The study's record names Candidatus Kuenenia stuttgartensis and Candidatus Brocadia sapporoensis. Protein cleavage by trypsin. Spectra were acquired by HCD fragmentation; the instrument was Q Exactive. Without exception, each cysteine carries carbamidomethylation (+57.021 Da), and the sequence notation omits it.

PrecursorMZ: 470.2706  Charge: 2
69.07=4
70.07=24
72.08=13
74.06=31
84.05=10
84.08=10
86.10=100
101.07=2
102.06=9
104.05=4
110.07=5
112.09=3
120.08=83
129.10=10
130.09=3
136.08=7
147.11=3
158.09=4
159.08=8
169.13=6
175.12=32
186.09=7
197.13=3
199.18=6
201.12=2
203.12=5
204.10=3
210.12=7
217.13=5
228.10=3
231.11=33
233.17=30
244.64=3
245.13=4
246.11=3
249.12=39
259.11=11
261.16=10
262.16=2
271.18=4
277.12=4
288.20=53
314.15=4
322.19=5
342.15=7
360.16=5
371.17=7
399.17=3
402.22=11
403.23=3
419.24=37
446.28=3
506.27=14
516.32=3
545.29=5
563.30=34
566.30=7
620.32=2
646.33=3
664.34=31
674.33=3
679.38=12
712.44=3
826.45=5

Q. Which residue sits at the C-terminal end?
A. It is arginine (R).

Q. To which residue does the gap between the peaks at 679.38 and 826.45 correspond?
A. It works out to 147.07, which fits phenylalanine (F) (residue mass 147.07).

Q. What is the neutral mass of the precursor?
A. (m/z − 1.00728) × 2 = 938.527 Da.

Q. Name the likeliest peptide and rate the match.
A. IFIYDIR 99%

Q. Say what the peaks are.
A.
175.12 → y1
288.20 → y2
403.23 → y3
566.30 → y4
679.38 → y5
826.45 → y6
261.16 → b2
158.09 → y1-NH3
271.18 → y2-NH3
233.17 → a2
86.10 → immonium L/I
112.09 → immonium R-NH3
120.08 → immonium F
136.08 → immonium Y

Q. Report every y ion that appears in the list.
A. y1, y2, y3, y4, y5 and y6.

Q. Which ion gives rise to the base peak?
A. Identity of m/z 86.10: immonium L/I - the immonium ion of leucine or isoleucine.